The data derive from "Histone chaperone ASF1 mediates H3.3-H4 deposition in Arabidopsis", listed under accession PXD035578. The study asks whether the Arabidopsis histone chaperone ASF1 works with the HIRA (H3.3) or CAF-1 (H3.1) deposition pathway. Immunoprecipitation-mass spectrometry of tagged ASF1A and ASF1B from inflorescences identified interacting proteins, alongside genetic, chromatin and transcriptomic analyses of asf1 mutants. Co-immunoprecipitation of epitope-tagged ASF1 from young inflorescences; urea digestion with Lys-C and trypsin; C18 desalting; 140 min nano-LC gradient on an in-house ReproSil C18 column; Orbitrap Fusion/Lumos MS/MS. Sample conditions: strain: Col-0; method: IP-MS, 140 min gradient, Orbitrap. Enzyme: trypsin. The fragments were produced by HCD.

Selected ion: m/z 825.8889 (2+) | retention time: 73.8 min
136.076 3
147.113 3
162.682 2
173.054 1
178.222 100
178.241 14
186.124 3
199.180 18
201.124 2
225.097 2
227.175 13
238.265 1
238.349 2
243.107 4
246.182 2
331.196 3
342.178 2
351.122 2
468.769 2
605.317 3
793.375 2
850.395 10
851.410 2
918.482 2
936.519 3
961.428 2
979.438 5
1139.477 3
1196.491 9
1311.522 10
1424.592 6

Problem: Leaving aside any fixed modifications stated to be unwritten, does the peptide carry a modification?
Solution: Yes, the peptide has carbamidomethylation on C6.

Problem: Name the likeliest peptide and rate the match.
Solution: LLLDGC[Carbamidomethyl]EGGMTEEVK (high, 99%)

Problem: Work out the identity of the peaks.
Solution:
199.180 → a2
227.175 → b2
850.395 → y8
1311.522 → y12
1196.491 → y11
1424.592 → y13
979.438 → y9
605.317 → y5
147.113 → y1
1139.477 → y10
793.375 → y7
246.182 → y2
961.428 → y9-H2O